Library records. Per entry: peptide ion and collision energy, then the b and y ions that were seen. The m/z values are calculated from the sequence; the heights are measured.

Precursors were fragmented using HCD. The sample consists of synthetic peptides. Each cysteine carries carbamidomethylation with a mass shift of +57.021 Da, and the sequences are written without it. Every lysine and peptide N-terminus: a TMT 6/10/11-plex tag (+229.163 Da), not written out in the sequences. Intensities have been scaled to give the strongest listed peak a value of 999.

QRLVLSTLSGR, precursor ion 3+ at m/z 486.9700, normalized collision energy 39
- m_z: 620.3362, RelativeIntensity: 999, label: y6
- m_z: 257.6686, RelativeIntensity: 699, label: b2 2+
- m_z: 175.1190, RelativeIntensity: 619, label: y1
- m_z: 733.4203, RelativeIntensity: 500, label: y7
- m_z: 514.3299, RelativeIntensity: 480, label: b2
- m_z: 319.1725, RelativeIntensity: 420, label: y3
- m_z: 432.2565, RelativeIntensity: 380, label: y4
- m_z: 533.3042, RelativeIntensity: 370, label: y5
- m_z: 363.7448, RelativeIntensity: 210, label: b4 2+
- m_z: 463.8029, RelativeIntensity: 210, label: b6 2+
- m_z: 642.8955, RelativeIntensity: 210, label: b10 2+
- m_z: 358.2288, RelativeIntensity: 200, label: b1
- m_z: 420.2869, RelativeIntensity: 180, label: b5 2+
- m_z: 570.8687, RelativeIntensity: 180, label: b8 2+
- m_z: 314.2106, RelativeIntensity: 150, label: b3 2+
- m_z: 614.3848, RelativeIntensity: 150, label: b9 2+
- m_z: 832.4887, RelativeIntensity: 150, label: y8
- m_z: 232.1404, RelativeIntensity: 130, label: y2
- m_z: 945.5728, RelativeIntensity: 110, label: y9
- m_z: 1027.6461, RelativeIntensity: 50, label: b7
- m_z: 726.4824, RelativeIntensity: 40, label: b4
- m_z: 551.3406, RelativeIntensity: 30, label: y10 2+
- m_z: 926.5984, RelativeIntensity: 30, label: b6

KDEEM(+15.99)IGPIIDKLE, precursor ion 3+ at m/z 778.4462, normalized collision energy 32
- m_z: 639.3442, RelativeIntensity: 999, label: b7 2+
- m_z: 554.2914, RelativeIntensity: 876, label: b5 2+
- m_z: 610.8335, RelativeIntensity: 783, label: b6 2+
- m_z: 1056.6503, RelativeIntensity: 752, label: y7
- m_z: 351.7312, RelativeIntensity: 649, label: b2 2+
- m_z: 1113.6716, RelativeIntensity: 639, label: y8
- m_z: 618.4024, RelativeIntensity: 618, label: y3
- m_z: 733.4293, RelativeIntensity: 587, label: y4
- m_z: 846.5134, RelativeIntensity: 587, label: y5
- m_z: 480.7737, RelativeIntensity: 484, label: b4 2+
- m_z: 744.4127, RelativeIntensity: 412, label: b9 2+
- m_z: 528.8287, RelativeIntensity: 258, label: y7 2+
- m_z: 858.4681, RelativeIntensity: 237, label: b11 2+
- m_z: 416.2525, RelativeIntensity: 216, label: b3 2+
- m_z: 800.9547, RelativeIntensity: 155, label: b10 2+
- m_z: 959.5975, RelativeIntensity: 155, label: y6
- m_z: 557.3395, RelativeIntensity: 113, label: y8 2+
- m_z: 1277.6812, RelativeIntensity: 113, label: b7
- m_z: 1226.7557, RelativeIntensity: 103, label: y9
- m_z: 687.8706, RelativeIntensity: 82, label: b8 2+
- m_z: 702.4550, RelativeIntensity: 82, label: b2
- m_z: 831.4976, RelativeIntensity: 72, label: b3
- m_z: 1107.5757, RelativeIntensity: 72, label: b5
- m_z: 1220.6597, RelativeIntensity: 51, label: b6
- m_z: 148.0604, RelativeIntensity: 41, label: y1
- m_z: 261.1445, RelativeIntensity: 41, label: y2
- m_z: 294.2177, RelativeIntensity: 31, label: b1 2+

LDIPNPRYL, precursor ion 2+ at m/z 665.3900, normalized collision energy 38
- m_z: 458.2812, RelativeIntensity: 999, label: b2
- m_z: 571.3653, RelativeIntensity: 420, label: b3
- m_z: 872.4988, RelativeIntensity: 420, label: y7
- m_z: 518.3110, RelativeIntensity: 290, label: b7 2+
- m_z: 782.4610, RelativeIntensity: 280, label: b5
- m_z: 759.4148, RelativeIntensity: 270, label: y6
- m_z: 343.2543, RelativeIntensity: 160, label: b1
- m_z: 548.3191, RelativeIntensity: 140, label: y4
- m_z: 987.5258, RelativeIntensity: 90, label: y8
- m_z: 295.1652, RelativeIntensity: 80, label: y2
- m_z: 599.8427, RelativeIntensity: 40, label: b8 2+
- m_z: 668.4180, RelativeIntensity: 40, label: b4
- m_z: 662.3621, RelativeIntensity: 20, label: y5
- m_z: 451.2664, RelativeIntensity: 10, label: y3
- m_z: 879.5137, RelativeIntensity: 10, label: b6

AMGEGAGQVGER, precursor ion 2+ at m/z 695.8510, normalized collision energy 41
- m_z: 175.1190, RelativeIntensity: 999, label: y1
- m_z: 301.2073, RelativeIntensity: 799, label: b1
- m_z: 675.3333, RelativeIntensity: 649, label: b5
- m_z: 773.3900, RelativeIntensity: 599, label: y8
- m_z: 931.4505, RelativeIntensity: 519, label: b8
- m_z: 746.3704, RelativeIntensity: 460, label: b6
- m_z: 803.3919, RelativeIntensity: 440, label: b7
- m_z: 1090.4946, RelativeIntensity: 400, label: y11
- m_z: 618.3119, RelativeIntensity: 360, label: b4
- m_z: 959.4541, RelativeIntensity: 350, label: y10
- m_z: 432.2478, RelativeIntensity: 330, label: b2
- m_z: 489.2693, RelativeIntensity: 220, label: b3
- m_z: 361.1830, RelativeIntensity: 170, label: y3
- m_z: 460.2514, RelativeIntensity: 130, label: y4
- m_z: 645.3315, RelativeIntensity: 120, label: y6
- m_z: 902.4326, RelativeIntensity: 110, label: y9
- m_z: 716.3686, RelativeIntensity: 80, label: y7
- m_z: 1030.5189, RelativeIntensity: 70, label: b9
- m_z: 304.1616, RelativeIntensity: 50, label: y2
- m_z: 588.3100, RelativeIntensity: 50, label: y5
- m_z: 1087.5404, RelativeIntensity: 50, label: b10

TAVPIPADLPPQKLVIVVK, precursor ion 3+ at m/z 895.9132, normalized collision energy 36
- m_z: 501.3234, RelativeIntensity: 999, label: b3
- m_z: 790.0392, RelativeIntensity: 999, label: y10 2+
- m_z: 402.2550, RelativeIntensity: 539, label: b2
- m_z: 988.1396, RelativeIntensity: 470, label: y14 2+
- m_z: 711.4603, RelativeIntensity: 450, label: b5
- m_z: 846.5812, RelativeIntensity: 400, label: y11 2+
- m_z: 1093.2080, RelativeIntensity: 390, label: y16 2+
- m_z: 994.5771, RelativeIntensity: 290, label: b8
- m_z: 376.2757, RelativeIntensity: 250, label: y1
- m_z: 1107.6611, RelativeIntensity: 170, label: b9
- m_z: 687.4966, RelativeIntensity: 160, label: y4
- m_z: 574.4125, RelativeIntensity: 140, label: y3
- m_z: 1579.0712, RelativeIntensity: 140, label: y10
- m_z: 475.3441, RelativeIntensity: 130, label: y2
- m_z: 331.2179, RelativeIntensity: 120, label: b1
- m_z: 741.5128, RelativeIntensity: 110, label: y9 2+
- m_z: 786.5651, RelativeIntensity: 110, label: y5
- m_z: 899.6491, RelativeIntensity: 110, label: y6
- m_z: 1482.0183, RelativeIntensity: 100, label: y9
- m_z: 894.0452, RelativeIntensity: 70, label: b13 2+
- m_z: 598.3762, RelativeIntensity: 60, label: b4
- m_z: 950.5872, RelativeIntensity: 60, label: b14 2+
- m_z: 1000.1215, RelativeIntensity: 50, label: b15 2+
- m_z: 1056.6635, RelativeIntensity: 40, label: b16 2+
- m_z: 628.9572, RelativeIntensity: 30, label: y7 2+
- m_z: 904.0947, RelativeIntensity: 30, label: y12 2+
- m_z: 1044.6816, RelativeIntensity: 30, label: y15 2+
- m_z: 1106.1976, RelativeIntensity: 30, label: b17 2+
- m_z: 1256.9070, RelativeIntensity: 30, label: y7
- m_z: 692.9865, RelativeIntensity: 20, label: y8 2+
- m_z: 939.6133, RelativeIntensity: 20, label: y13 2+
- m_z: 1142.7423, RelativeIntensity: 20, label: y17 2+
- m_z: 1155.7319, RelativeIntensity: 20, label: b18 2+
- m_z: 1178.2609, RelativeIntensity: 20, label: y18 2+
- m_z: 879.5501, RelativeIntensity: 10, label: b7
- m_z: 1384.9656, RelativeIntensity: 10, label: y8
- m_z: 1692.1552, RelativeIntensity: 10, label: y11
- m_z: 1975.2720, RelativeIntensity: 10, label: y14

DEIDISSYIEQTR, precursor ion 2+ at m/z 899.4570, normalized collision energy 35
- m_z: 702.3508, RelativeIntensity: 999, label: b4
- m_z: 474.2397, RelativeIntensity: 579, label: b2
- m_z: 1096.5634, RelativeIntensity: 559, label: y9
- m_z: 345.1971, RelativeIntensity: 519, label: b1
- m_z: 175.1190, RelativeIntensity: 390, label: y1
- m_z: 404.2252, RelativeIntensity: 290, label: y3
- m_z: 983.4792, RelativeIntensity: 260, label: y8
- m_z: 1211.5902, RelativeIntensity: 220, label: y10
- m_z: 815.4348, RelativeIntensity: 210, label: b5
- m_z: 587.3238, RelativeIntensity: 200, label: b3
- m_z: 989.4989, RelativeIntensity: 180, label: b7
- m_z: 1152.5623, RelativeIntensity: 160, label: b8
- m_z: 1453.7169, RelativeIntensity: 160, label: y12
- m_z: 902.4669, RelativeIntensity: 150, label: b6
- m_z: 1324.6743, RelativeIntensity: 150, label: y11
- m_z: 896.4472, RelativeIntensity: 100, label: y7
- m_z: 1394.6888, RelativeIntensity: 90, label: b10
- m_z: 276.1666, RelativeIntensity: 80, label: y2
- m_z: 533.2678, RelativeIntensity: 80, label: y4
- m_z: 1265.6462, RelativeIntensity: 80, label: b9
- m_z: 809.4152, RelativeIntensity: 70, label: y6
- m_z: 646.3519, RelativeIntensity: 60, label: y5
- m_z: 1623.7952, RelativeIntensity: 50, label: b12
- m_z: 1522.7474, RelativeIntensity: 20, label: b11

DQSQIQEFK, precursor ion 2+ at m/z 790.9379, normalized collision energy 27
- m_z: 523.3442, RelativeIntensity: 999, label: y2
- m_z: 345.1971, RelativeIntensity: 949, label: b1
- m_z: 376.2757, RelativeIntensity: 919, label: y1
- m_z: 780.4453, RelativeIntensity: 919, label: y4
- m_z: 801.4304, RelativeIntensity: 879, label: b5
- m_z: 688.3463, RelativeIntensity: 799, label: b4
- m_z: 1058.5316, RelativeIntensity: 689, label: b7
- m_z: 473.2557, RelativeIntensity: 549, label: b2
- m_z: 1236.6786, RelativeIntensity: 529, label: y8
- m_z: 652.3867, RelativeIntensity: 509, label: y3
- m_z: 893.5294, RelativeIntensity: 470, label: y5
- m_z: 929.4890, RelativeIntensity: 440, label: b6
- m_z: 1205.6000, RelativeIntensity: 410, label: b8
- m_z: 560.2878, RelativeIntensity: 300, label: b3
- m_z: 1108.6200, RelativeIntensity: 210, label: y7
- m_z: 1021.5880, RelativeIntensity: 190, label: y6

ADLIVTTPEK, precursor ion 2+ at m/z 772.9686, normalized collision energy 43
- m_z: 416.2343, RelativeIntensity: 999, label: b2
- m_z: 529.3184, RelativeIntensity: 450, label: b3
- m_z: 602.3711, RelativeIntensity: 270, label: y3
- m_z: 376.2757, RelativeIntensity: 260, label: y1
- m_z: 642.4024, RelativeIntensity: 250, label: b4
- m_z: 301.2073, RelativeIntensity: 120, label: b1
- m_z: 741.4708, RelativeIntensity: 80, label: b5
- m_z: 703.4188, RelativeIntensity: 50, label: y4
- m_z: 804.4664, RelativeIntensity: 40, label: y5
- m_z: 505.3183, RelativeIntensity: 30, label: y2
- m_z: 842.5185, RelativeIntensity: 30, label: b6
- m_z: 903.5349, RelativeIntensity: 30, label: y6

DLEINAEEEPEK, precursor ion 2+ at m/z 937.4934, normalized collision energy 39
- m_z: 587.3238, RelativeIntensity: 999, label: b3
- m_z: 602.3711, RelativeIntensity: 909, label: y3
- m_z: 345.1971, RelativeIntensity: 819, label: b1
- m_z: 376.2757, RelativeIntensity: 629, label: y1
- m_z: 458.2812, RelativeIntensity: 370, label: b2
- m_z: 814.4508, RelativeIntensity: 290, label: b5
- m_z: 700.4079, RelativeIntensity: 240, label: b4
- m_z: 731.4137, RelativeIntensity: 130, label: y4
- m_z: 885.4879, RelativeIntensity: 130, label: b6
- m_z: 1014.5305, RelativeIntensity: 130, label: b7
- m_z: 1143.5731, RelativeIntensity: 100, label: b8
- m_z: 1272.6157, RelativeIntensity: 100, label: b9
- m_z: 860.4563, RelativeIntensity: 80, label: y5
- m_z: 1060.5360, RelativeIntensity: 80, label: y7
- m_z: 505.3183, RelativeIntensity: 70, label: y2
- m_z: 989.4989, RelativeIntensity: 70, label: y6
- m_z: 1174.5789, RelativeIntensity: 50, label: y8